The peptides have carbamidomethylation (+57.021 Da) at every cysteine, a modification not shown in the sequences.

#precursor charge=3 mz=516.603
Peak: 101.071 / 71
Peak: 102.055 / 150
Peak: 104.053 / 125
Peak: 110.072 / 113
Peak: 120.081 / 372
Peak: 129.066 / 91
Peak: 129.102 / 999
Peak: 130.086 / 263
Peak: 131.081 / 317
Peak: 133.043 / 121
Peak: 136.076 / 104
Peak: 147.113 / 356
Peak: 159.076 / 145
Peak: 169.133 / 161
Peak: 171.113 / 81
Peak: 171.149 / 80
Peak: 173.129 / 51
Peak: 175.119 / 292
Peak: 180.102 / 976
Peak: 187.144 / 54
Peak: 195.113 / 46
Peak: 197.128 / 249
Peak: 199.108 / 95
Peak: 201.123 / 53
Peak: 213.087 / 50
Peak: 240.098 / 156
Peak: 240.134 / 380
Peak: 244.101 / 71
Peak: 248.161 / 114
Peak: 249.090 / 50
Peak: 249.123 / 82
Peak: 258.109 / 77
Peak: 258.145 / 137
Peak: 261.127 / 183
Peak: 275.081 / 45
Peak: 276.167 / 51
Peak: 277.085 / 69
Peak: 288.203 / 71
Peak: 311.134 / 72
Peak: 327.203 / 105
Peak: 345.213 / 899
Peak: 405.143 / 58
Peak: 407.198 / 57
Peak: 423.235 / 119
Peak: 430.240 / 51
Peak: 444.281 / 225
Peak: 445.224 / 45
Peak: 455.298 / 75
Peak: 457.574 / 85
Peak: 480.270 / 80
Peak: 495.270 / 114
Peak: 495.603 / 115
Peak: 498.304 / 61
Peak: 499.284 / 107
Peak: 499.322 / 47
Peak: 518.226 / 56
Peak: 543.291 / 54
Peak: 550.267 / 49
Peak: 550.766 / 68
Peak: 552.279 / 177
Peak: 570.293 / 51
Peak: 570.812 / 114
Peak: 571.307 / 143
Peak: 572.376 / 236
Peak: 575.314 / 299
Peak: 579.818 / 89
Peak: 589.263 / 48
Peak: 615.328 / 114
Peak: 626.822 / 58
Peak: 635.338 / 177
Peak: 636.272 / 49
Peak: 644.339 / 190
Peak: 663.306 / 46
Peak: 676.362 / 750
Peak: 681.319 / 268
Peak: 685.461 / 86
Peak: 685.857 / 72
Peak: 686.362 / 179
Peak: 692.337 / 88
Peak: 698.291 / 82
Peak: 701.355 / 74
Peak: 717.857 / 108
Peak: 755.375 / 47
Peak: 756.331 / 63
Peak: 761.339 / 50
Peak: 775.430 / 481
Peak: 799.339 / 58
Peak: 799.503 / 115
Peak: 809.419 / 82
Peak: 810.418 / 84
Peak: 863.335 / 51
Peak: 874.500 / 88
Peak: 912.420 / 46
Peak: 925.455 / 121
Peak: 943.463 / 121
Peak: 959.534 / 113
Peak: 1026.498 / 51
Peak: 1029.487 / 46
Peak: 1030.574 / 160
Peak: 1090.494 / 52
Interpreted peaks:
m/z 147.11: y1
m/z 248.16: y2
m/z 345.21: y3
m/z 444.28: y4
m/z 572.38: y5
m/z 685.46: y6
m/z 799.50: y7
m/z 959.53: y8
m/z 480.27: y8^2+
m/z 1030.57: y9
m/z 579.82: y10^2+
m/z 644.34: y11^2+
m/z 717.86: y12^2+
m/z 261.13: b2
m/z 518.23: b4
m/z 589.26: b5
m/z 863.34: b7
m/z 129.10: y1-H2O
m/z 130.09: y1-NH3
m/z 327.20: y3-H2O
m/z 570.81: y10-H2O^2+
m/z 571.31: y10-NH3^2+
m/z 635.34: y11-H2O^2+
m/z 685.86: y12-CH4SO^2+
m/z 197.13: b2-CH4SO
m/z 799.34: b7-CH4SO
m/z 912.42: b8-CH4SO
m/z 692.34: b12-H2O^2+
m/z 495.27: p-CH4SO^3+
m/z 405.14: int(M[Oxidation]EQ)
m/z 455.30: int(NIKV)
m/z 101.07: imm. Q
m/z 102.06: imm. E
m/z 104.05: imm. M
m/z 133.04: imm. C(cam)
m/z 495.60: p-CH4SO^3+ isotope
Leading candidate: LM[Oxidation]EQACNIKVPTK
Estimated confidence: secure
Theoretical neutral mass: 1546.7847 Da | Residues the ladder does not order: none

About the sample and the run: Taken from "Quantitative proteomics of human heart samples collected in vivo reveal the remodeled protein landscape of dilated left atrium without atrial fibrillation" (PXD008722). This one is from Homo sapiens. Experimental condition: material: right atrium biopsy; clinical group: mitral valve regurgitation; fraction: 10. The peptides come from proteins digested with trypsin. Data were collected with HCD fragmentation on Q Exactive.